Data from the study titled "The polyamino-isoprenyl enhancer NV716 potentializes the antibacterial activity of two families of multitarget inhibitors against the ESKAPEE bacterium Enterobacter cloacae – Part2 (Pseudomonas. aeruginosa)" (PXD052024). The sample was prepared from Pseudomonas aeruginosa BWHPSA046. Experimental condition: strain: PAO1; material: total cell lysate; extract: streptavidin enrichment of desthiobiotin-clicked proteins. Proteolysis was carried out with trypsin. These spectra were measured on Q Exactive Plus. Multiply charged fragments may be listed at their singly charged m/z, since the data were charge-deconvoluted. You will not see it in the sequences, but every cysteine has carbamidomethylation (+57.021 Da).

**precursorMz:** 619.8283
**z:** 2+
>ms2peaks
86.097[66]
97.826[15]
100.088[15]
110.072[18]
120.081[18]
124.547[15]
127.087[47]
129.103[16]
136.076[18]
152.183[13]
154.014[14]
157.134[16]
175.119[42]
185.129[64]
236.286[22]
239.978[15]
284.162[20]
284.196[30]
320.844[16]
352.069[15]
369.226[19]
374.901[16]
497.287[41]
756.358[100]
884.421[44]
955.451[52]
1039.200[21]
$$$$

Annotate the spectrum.
86.097 [imm(L/I)] | 157.134 [a2] | 175.119 [y1] | 185.129 [b2] | 284.196 [b3] | 369.226 [y3] | 497.287 [y4] | 756.358 [y7] | 884.421 [y8] | 955.451 [y9]

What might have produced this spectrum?
1) LAVAQGSDQPPR, 0.99